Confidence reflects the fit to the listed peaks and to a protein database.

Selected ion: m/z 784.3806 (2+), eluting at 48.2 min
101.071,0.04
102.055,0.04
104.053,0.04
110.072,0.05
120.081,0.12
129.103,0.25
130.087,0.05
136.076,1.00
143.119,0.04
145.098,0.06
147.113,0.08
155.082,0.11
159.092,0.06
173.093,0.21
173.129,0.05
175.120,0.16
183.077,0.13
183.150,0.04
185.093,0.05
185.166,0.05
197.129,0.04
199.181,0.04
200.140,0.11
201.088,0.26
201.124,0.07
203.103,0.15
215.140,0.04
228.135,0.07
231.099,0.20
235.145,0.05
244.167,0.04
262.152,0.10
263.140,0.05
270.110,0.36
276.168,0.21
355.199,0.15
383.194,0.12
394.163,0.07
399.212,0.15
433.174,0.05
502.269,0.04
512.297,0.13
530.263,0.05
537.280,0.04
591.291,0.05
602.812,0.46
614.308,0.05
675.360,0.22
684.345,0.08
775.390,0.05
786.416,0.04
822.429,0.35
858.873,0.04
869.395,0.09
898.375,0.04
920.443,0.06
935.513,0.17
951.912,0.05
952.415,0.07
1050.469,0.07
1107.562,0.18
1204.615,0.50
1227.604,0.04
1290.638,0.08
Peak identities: 175.120 -> y1 +R, 262.152 -> y2 +S, 399.212 -> y3 +H, 512.297 -> y4 +L, 675.360 -> y5 +Y, 822.429 -> y6 +F, 935.513 -> y7 +I, 1107.562 -> y9 +GD, 1204.615 -> y10 +P, 602.812 -> y10²⁺, 684.345 -> y11²⁺ +Y, 201.088 -> b2 +EA, 183.077 -> b2-H2O, 102.055 -> a1, 173.093 -> a2, 155.082 -> int. PG, 270.110 -> int. PGD, 383.194 -> int. PGDI, 433.174 -> int. YPGD, 530.263 -> int. PGDIF, 110.072 -> immonium H, 120.081 -> immonium F, 136.076 -> immonium Y
Interpretation: EAYPGDIFYLHSR (prob. 99%)
Formula: C73H102N18O21; Explained intensity: 63%; Measured neutral mass: 1566.747 Da

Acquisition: Sample details: organism: mouse cecal microbiota; treatment: 100% U-13C glucose labelling; medium: deoxygenated M9 medium with 0.3 g/L sodium thioglycolate; setting: anaerobic incubation. Protein cleavage by trypsin. MS2 spectra: HCD, acquired on Orbitrap Fusion Lumos.